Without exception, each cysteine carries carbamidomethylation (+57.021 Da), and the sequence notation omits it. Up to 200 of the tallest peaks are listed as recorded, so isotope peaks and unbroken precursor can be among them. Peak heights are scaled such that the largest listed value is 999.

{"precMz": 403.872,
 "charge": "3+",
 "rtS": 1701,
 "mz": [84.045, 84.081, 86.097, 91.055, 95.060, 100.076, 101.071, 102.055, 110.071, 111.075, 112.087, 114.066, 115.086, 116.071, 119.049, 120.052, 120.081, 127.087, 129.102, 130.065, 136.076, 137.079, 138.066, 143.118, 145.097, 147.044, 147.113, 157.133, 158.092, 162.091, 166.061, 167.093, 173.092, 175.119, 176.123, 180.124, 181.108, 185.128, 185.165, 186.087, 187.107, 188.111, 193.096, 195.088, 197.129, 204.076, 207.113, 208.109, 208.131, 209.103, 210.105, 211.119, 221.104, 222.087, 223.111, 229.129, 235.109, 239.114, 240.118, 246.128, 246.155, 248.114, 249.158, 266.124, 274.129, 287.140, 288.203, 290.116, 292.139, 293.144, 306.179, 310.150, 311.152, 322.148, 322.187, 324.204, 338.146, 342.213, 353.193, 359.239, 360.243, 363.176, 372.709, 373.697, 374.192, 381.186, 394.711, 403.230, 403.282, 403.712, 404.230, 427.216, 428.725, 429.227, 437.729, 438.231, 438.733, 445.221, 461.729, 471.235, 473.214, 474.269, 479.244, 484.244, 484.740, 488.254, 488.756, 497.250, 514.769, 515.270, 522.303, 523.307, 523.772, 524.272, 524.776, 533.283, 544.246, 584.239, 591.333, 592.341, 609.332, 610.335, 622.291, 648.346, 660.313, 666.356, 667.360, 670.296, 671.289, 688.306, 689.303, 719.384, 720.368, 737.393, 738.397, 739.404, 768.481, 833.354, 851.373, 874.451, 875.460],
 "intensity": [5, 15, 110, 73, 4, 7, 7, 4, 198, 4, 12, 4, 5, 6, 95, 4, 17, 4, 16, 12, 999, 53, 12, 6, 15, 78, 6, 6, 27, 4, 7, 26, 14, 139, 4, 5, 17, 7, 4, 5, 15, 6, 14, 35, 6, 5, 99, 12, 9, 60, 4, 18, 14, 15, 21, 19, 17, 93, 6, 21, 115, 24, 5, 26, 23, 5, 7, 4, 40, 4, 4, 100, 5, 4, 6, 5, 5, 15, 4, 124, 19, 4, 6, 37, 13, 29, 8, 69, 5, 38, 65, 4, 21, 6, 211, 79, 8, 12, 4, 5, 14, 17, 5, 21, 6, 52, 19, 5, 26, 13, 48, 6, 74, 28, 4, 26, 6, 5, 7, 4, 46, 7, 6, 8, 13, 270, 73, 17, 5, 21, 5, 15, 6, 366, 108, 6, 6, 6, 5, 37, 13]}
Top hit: YATHAGSYLAR - high, 99%
Modifications: none; Formula: C54H80N16O16; Cleavages seen: 10 of 10; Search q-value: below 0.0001; Source protein: 5-methyltetrahydropteroyltriglutamate-homocysteine S-methyltransferase (RAM_26780, A0A9R0P042); Precursor neutral mass: 1208.594 Da
Peak annotations: 86.10: Imm-L/I, 110.07: Imm-H, 111.08: Imm-H isotope, 112.09: Imm-R-NH3, 136.08: Imm-Y, 137.08: Imm-Y isotope, 145.10: AT-CO internal, 157.13: LA-CO internal, 158.09: y1-NH3, 173.09: AT internal, 175.12: y1, 176.12: y1 isotope, 180.12: y3++, 181.11: HA-CO internal, 185.13: LA internal, 207.11: a2, 209.10: HA internal, 210.11: HA internal isotope, 211.12: TH-CO internal, 221.10: TH-H2O internal, 229.13: y2-NH3, 235.11: b2, 239.11: TH internal, 240.12: TH internal isotope, 246.16: y2, 266.12: HAG internal, 292.14: ATH-H2O internal, 293.14: ATH-H2O internal isotope, 310.15: ATH internal, 311.15: ATH internal isotope, 342.21: y3-NH3, 359.24: y3, 360.24: y3 isotope, 381.19: ATHA internal, 428.73: y8-H2O++, 429.23: y8-H2O++ isotope, 437.73: y8++, 438.23: y8++ isotope, 438.73: y8++ 2nd isotope, 445.22: a4, 473.21: b4, 479.24: y9-H2O++, 488.25: y9++, 488.76: y9++ isotope, 514.77: y10-H2O++, 515.27: y10-H2O++ isotope, 522.30: y4, 523.31: y4 isotope, 523.77: y10++, 524.27: y10++ isotope, 524.78: y10++ 2nd isotope, 544.25: b5, 609.33: y5, 610.34: y5 isotope, 648.35: y6-H2O, 660.31: a7, 666.36: y6, 667.36: y6 isotope, 670.30: b7-H2O, 688.31: b7, 689.30: b7 isotope, 719.38: y7-H2O, 720.37: y7-NH3, 737.39: y7, 738.40: y7 isotope, 739.40: y7 2nd isotope, 833.35: b8-H2O, 851.37: b8, 874.45: y8, 875.46: y8 isotope

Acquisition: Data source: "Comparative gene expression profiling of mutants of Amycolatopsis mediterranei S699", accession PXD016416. Material from Amycolatopsis mediterranei S699 was analysed. Protease for the digest: trypsin. Acquisition was done on Q Exactive.